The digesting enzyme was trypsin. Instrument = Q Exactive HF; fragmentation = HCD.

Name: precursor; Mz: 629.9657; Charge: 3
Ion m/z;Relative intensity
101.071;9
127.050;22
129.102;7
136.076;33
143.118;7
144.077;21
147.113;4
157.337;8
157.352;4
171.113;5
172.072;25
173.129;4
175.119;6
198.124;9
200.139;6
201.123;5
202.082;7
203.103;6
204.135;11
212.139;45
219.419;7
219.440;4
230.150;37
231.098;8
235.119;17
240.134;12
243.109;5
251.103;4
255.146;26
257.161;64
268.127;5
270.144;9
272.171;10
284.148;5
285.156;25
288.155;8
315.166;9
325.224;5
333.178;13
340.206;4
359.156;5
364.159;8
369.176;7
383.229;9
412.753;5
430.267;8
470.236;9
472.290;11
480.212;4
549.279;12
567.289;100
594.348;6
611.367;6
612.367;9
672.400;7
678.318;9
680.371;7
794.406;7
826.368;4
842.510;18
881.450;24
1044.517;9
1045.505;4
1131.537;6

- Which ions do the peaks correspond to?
  - y1, 147.113
- y2, 204.135
- y3, 333.178
- y4, 470.236
- y5, 567.289
- y5++, 284.148
- y6, 680.371
- y8, 881.450
- y9, 1044.517
- y10, 1131.537
- b1, 172.072
- b2, 285.156
- y1-H2O, 129.102
- y3-H2O, 315.166
- y5-H2O, 549.279
- y12-H2O++, 678.318
- b2-NH3, 268.127
- b3-NH3, 369.176
- b7-H2O, 826.368
- a1, 144.077
- a2, 257.161
- internal NS, 202.082
- internal TE-CO, 203.103
- internal TE, 231.098
- internal PH, 235.119
- internal QN, 243.109
- internal SY, 251.103
- internal TEQ, 359.156
- internal PHE, 364.159
- imm Q, 101.071
- imm Y, 136.076

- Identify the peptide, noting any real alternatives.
  (+57.02)-NLTEQNSYSNIPHEGK (prob. 0.85); else another sequence or form (prob. 0.15)